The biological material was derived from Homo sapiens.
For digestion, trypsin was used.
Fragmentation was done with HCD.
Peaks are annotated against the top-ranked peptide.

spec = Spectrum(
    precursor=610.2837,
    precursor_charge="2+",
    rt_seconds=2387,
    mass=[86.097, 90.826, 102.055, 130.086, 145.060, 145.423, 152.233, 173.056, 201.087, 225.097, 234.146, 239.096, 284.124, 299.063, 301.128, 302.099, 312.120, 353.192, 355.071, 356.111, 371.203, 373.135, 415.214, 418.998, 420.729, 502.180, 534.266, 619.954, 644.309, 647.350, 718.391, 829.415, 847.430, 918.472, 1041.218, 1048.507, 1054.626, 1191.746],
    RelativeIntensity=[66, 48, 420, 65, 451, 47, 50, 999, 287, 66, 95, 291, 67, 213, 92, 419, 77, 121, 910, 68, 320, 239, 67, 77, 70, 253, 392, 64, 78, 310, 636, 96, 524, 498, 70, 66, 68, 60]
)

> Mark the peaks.
  86.097 Imm-L/I
  102.055 Imm-E
  130.086 y1-NH3
  145.060 a1
  173.056 b1
  201.087 internal-EA
  225.097 internal-HS
  234.146 y2
  301.128 internal-YH
  302.099 b2
  353.192 y3-H2O
  371.203 y3
  373.135 b3
  415.214 y7-H2O 2+
  502.180 b4
  534.266 y4
  647.350 y5
  718.391 y6
  829.415 y7-H2O
  847.430 y7
  918.472 y8

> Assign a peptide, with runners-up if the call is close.
[Carbamyl]-EEAEALYHSK
Certainty: very high, 99%

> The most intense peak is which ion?
m/z 173.056 is identified as b1, representing the first residue (E), charge 1+.

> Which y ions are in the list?
y2, y3, y4, y5, y6, y7 and y8.

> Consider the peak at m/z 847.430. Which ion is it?
The peak at m/z 847.430 comes from y7, that is, the last 7 residues (EALYHSK), charge 1+.